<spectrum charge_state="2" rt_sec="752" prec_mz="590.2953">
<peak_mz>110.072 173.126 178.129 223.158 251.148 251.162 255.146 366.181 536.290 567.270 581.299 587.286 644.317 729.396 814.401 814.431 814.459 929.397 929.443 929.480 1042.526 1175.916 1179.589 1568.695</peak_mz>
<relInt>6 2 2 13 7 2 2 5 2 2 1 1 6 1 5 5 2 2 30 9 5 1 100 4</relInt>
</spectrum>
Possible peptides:
1. HIDGIGSNNPR 0.99
PTMs: none
Elemental formula: C48H78N18O17
Theoretical neutral mass: 1178.5792 Da
Mass error: -2.7 ppm
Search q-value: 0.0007
Order taken from the database: G4-I5, S7-R11
Peak assignments: 110.072 = imm(H); 223.158 = a2; 251.148 = b2; 255.146 = y2-NH3; 366.181 = b3; 536.290 = b5; 581.299 = parent-H2O(2+); 587.286 = y5; 644.317 = y6; 814.431 = y8; 929.443 = y9; 1042.526 = y10; 1179.589 = parent

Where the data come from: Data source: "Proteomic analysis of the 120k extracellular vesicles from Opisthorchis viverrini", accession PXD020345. The sample was taken from Opisthorchis viverrini. The peptides come from proteins digested with trypsin. Mass spectrometer used: TripleTOF 6600.